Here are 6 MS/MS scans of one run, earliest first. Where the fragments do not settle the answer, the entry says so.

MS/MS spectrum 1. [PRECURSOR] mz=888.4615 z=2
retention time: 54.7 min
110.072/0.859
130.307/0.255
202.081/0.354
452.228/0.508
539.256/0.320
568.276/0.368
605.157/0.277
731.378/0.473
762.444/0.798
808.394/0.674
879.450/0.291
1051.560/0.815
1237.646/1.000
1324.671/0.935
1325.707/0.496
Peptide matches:
* SNIHSSVMASPGGLSAVR[Label:13C(6)]	90%
Modifications: a heavy SILAC label on R18
Precursor error: -0.4 ppm
Species: Homo sapiens
Peak labels:
mz,ion
762.444,y8
1051.560,y11
1237.646,y13
1324.671,y14
731.378,y15²⁺
202.081,b2
452.228,b4
539.256,b5
879.450,parent-H2O²⁺
110.072,Imm-H

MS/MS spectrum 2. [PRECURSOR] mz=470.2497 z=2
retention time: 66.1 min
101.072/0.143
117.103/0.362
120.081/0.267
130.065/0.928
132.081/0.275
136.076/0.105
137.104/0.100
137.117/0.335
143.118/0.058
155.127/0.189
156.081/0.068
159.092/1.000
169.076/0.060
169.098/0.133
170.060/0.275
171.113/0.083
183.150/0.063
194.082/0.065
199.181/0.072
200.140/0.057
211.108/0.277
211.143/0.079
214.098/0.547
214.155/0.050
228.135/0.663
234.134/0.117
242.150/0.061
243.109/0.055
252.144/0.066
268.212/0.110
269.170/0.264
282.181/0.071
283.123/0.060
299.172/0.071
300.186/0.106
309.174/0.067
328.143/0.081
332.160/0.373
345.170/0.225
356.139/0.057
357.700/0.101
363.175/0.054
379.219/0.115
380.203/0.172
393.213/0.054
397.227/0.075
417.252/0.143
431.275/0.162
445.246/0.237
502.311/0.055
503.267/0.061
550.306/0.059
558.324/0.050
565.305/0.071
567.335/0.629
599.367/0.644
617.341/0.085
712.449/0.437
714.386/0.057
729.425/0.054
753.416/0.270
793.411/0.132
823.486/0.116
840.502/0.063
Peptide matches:
* WWGLQNK[Label:13C(6)15N(2)]	99%
Modifications: a heavy SILAC label on K7
Precursor error: -0.6 ppm
Species: Homo sapiens
Peak labels:
mz,ion
155.127,y1
269.170,y2
397.227,y3
567.335,y5
753.416,y6
137.117,y1-H2O
252.144,y2-NH3
379.219,y3-H2O
380.203,y3-NH3
550.306,y5-NH3
345.170,a2
299.172,internal-GLQ
101.072,Imm-Q
159.092,Imm-W

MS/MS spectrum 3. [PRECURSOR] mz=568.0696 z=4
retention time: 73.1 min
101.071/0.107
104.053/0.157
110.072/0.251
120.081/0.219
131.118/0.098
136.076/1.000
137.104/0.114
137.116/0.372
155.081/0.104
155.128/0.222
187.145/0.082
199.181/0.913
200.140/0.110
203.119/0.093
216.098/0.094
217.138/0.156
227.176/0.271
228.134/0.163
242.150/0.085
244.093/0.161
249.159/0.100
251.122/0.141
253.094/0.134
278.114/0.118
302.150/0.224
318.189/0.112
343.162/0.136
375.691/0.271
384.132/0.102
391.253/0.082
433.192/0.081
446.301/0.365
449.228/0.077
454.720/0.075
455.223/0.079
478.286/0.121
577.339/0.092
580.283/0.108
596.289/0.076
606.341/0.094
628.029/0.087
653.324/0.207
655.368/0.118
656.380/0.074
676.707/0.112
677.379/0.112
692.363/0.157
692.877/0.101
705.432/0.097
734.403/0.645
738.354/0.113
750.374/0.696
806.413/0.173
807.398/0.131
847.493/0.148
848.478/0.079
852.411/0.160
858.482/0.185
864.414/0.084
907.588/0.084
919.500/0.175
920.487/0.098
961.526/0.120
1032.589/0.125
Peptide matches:
* IINEVK[Label:13C(6)15N(2)]PTEIYNLGAQSHVK[Label:13C(6)15N(2)]	99%
Modifications: a heavy SILAC label on K6 and a heavy SILAC label on K20
Precursor error: +1.9 ppm
Species: Homo sapiens
Peak labels:
mz,ion
155.128,y1
391.253,y3
478.286,y4
606.341,y5
677.379,y6
734.403,y7
847.493,y8
961.526,y9
227.176,b2
705.432,b6
1032.589,b9
137.116,y1-H2O
199.181,a2
242.150,internal-LGA
343.162,internal-NEV
101.071,Imm-Q
110.072,Imm-H
136.076,Imm-Y

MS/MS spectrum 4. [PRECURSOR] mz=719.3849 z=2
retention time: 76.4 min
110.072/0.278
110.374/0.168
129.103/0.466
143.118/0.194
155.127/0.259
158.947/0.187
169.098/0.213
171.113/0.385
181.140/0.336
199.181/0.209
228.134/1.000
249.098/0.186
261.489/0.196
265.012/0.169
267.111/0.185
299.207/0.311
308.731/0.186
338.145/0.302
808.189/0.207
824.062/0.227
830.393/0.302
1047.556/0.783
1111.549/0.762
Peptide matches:
* AVGVPALGFSPM[Oxidation]NR[Label:13C(6)]	80%
Peak labels:
mz,ion
181.140,y1
830.393,y7
171.113,b2
228.134,b3
143.118,a2

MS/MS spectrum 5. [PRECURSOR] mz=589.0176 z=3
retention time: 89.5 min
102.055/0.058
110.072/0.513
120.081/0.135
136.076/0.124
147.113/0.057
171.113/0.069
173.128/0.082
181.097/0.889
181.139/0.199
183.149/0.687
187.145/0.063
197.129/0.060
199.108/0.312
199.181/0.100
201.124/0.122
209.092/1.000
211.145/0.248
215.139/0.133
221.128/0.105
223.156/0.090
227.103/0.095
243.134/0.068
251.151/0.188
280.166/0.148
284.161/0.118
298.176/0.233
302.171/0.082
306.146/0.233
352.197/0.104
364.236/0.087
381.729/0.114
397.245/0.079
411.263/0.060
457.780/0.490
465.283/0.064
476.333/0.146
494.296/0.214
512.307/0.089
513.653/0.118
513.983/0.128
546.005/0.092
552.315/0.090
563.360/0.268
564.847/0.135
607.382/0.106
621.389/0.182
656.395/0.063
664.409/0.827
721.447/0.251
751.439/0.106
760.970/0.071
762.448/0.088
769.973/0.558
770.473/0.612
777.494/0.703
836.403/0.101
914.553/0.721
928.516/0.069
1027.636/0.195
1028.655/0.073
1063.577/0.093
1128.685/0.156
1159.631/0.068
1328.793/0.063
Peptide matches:
* EPPLSLTIHLTSPVVR[Label:13C(6)]	99%
Modifications: a heavy SILAC label on R16
Precursor error: +3.9 ppm
Species: Homo sapiens
Peak labels:
mz,ion
181.139,y1
476.333,y4
563.360,y5
664.409,y6
777.494,y7
914.553,y8
457.780,y8²⁺
1027.636,y9
1128.685,y10
564.847,y10²⁺
621.389,y11²⁺
1328.793,y12
721.447,y13²⁺
769.973,y14²⁺
513.653,y14³⁺
546.005,y15³⁺
227.103,b2
656.395,y12-NH3²⁺
760.970,y14-H2O²⁺
209.092,b2-H2O
306.146,b3-H2O
102.055,a1
199.108,a2
173.128,internal-LS-CO
183.149,internal-PL-CO
187.145,internal-LT-CO
197.129,internal-PV
201.124,internal-LS
211.145,internal-PL
215.139,internal-LT
223.156,internal-IH-CO
251.151,internal-IH
280.166,internal-PLS-H2O
284.161,internal-SPV
298.176,internal-PLS
302.171,internal-SLT
352.197,internal-TIH
364.236,internal-IHL
411.263,internal-PLSL
465.283,internal-LTIH
512.307,internal-PLSLT
110.072,Imm-H
513.983,y14³⁺ M+1
770.473,y14²⁺ M+1

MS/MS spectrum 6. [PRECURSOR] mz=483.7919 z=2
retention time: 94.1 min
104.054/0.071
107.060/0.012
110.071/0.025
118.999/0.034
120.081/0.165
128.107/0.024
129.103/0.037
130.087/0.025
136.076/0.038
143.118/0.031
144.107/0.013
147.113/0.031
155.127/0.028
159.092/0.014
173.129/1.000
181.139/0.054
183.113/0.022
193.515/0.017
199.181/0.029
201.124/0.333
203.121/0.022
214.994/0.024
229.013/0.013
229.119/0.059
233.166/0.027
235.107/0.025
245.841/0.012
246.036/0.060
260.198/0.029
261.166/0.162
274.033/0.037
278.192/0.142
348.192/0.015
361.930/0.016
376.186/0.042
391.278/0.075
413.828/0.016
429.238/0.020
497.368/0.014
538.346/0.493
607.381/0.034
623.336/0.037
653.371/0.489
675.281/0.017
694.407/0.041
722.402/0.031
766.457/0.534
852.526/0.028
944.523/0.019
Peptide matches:
* SLLDFLPR[Label:13C(6)]	99%
Modifications: a heavy SILAC label on R8
Precursor error: +5.3 ppm
Species: Homo sapiens
Peak labels:
mz,ion
181.139,y1
278.192,y2
391.278,y3
538.346,y4
653.371,y5
766.457,y6
201.124,b2
429.238,b4
261.166,y2-NH3
183.113,b2-H2O
173.129,a2
229.119,internal-LD
376.186,internal-LDF
120.081,Imm-F

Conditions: Sample origin: Homo sapiens. Recorded for this sample: strain: SNU-1; material: cells; health: stomach cancer; fraction: fraction 7. Enzymatic digestion was performed using trypsin. MS/MS on Q Exactive, fragmentation by HCD.